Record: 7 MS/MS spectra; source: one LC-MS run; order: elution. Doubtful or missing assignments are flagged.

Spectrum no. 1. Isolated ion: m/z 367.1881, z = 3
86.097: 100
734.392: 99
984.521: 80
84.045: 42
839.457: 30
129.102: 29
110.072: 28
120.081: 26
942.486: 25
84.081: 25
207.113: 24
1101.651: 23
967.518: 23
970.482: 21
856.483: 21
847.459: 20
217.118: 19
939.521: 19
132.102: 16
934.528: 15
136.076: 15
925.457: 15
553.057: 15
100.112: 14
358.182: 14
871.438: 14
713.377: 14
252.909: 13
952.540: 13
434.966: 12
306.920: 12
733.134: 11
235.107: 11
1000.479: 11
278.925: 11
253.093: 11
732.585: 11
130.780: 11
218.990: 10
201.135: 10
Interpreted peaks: none
Rank 1: no confident match

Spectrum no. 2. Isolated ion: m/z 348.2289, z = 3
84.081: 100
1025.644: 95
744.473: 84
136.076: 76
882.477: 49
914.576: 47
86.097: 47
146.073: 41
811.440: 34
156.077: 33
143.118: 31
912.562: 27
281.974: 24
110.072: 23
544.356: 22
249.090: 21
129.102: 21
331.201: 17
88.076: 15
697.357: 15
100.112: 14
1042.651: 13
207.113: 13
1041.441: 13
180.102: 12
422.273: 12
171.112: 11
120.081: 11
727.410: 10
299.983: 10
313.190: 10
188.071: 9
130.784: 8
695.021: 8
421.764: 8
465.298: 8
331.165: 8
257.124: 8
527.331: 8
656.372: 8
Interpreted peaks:
84.081: imm. K-NH3
86.097: imm. L/I
422.273: y7^2+
527.331: y4-NH3
544.356: y4
744.473: y6
914.576: y8
Rank 1: KAVSLQRKL, 95%

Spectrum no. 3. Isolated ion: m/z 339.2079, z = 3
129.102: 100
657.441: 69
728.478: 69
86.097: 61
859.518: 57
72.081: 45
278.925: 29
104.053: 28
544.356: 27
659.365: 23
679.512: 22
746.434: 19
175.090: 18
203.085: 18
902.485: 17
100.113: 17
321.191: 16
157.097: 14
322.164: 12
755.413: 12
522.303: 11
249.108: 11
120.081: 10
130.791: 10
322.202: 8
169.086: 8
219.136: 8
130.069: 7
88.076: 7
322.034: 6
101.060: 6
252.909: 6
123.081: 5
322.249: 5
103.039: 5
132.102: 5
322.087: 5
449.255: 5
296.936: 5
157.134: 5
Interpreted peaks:
72.081: imm. V
86.097: imm. L/I
104.053: imm. M
129.102: a2
132.102: y1
157.097: b2
175.090: MA-CO internal
203.085: MA internal
544.356: y4
657.441: y5
728.478: y6
859.518: y7
Rank 1: GVMALQRKL, 99%

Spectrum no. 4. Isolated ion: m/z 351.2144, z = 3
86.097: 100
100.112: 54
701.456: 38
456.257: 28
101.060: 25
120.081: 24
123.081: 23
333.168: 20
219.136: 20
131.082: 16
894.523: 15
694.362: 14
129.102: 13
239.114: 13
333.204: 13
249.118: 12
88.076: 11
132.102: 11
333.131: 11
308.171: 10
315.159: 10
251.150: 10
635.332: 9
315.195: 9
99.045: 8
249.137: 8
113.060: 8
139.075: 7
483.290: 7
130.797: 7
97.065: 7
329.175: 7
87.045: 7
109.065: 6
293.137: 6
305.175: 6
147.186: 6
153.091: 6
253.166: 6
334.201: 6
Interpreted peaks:
86.097: imm. L/I
132.102: y1
253.166: b2-NH3
456.257: b4
483.290: y4
Rank 1: IRADLTHLL, 70%

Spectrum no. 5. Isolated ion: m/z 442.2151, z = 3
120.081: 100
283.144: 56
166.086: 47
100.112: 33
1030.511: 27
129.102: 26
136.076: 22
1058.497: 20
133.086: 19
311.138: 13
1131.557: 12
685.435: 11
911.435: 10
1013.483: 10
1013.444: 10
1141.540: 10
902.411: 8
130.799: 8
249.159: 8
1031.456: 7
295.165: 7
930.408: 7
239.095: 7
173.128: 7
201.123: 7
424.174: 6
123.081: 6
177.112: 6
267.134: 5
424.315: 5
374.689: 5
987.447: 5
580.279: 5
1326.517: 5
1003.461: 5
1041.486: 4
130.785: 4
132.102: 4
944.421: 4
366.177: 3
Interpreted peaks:
120.081: imm. F
136.076: imm. Y
166.086: y1
267.134: y2
283.144: YF-CO internal
311.138: YF internal
366.177: b6-NH3^2+
374.689: b6^2+
580.279: b9^2+
911.435: b7
944.421: y7-H2O
1030.511: a8
1041.486: b8-NH3
1058.497: b8
1141.540: b9-H2O
Rank 1: KSFDNRYFTF, 90%

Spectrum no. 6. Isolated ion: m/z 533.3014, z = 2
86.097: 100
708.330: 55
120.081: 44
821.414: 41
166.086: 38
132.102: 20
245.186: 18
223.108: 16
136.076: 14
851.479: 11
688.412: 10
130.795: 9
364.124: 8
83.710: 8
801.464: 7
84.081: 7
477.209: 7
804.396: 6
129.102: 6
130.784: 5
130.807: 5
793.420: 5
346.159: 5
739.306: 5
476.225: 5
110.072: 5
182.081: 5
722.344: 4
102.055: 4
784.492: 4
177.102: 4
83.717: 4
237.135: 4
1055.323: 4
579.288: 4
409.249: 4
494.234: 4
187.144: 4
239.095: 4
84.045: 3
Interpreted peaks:
84.045: imm. E-H2O
86.097: imm. L/I
102.055: imm. E
110.072: imm. H
132.102: y1
237.135: b2
245.186: y2
346.159: b6-NH3^2+
579.288: b5
708.330: b6
793.420: a7
821.414: b7
Rank 1: VHVDQELLI, 98%

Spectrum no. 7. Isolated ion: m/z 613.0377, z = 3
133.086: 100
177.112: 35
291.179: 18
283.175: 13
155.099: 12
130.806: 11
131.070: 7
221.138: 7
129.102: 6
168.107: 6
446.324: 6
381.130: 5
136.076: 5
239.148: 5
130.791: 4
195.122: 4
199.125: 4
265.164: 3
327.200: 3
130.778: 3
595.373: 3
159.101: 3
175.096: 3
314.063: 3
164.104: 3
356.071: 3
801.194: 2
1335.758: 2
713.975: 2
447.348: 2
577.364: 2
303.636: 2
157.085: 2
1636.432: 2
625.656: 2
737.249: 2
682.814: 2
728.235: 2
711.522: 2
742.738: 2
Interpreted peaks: none
Rank 1: unassigned

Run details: The origin of the sample is Homo sapiens. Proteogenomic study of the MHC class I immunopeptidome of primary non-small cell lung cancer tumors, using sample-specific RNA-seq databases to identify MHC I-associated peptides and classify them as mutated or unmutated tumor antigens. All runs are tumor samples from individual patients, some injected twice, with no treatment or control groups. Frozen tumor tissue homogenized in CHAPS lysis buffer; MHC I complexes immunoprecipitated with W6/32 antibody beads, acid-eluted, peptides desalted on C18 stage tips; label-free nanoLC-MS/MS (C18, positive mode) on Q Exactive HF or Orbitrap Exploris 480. Experimental condition: material: lung tumor tissue; clinical group: non-small cell lung carcinoma; extract: MHC class I immunoprecipitation (W6/32), eluted peptides. The experiment did not involve protease digestion of the sample.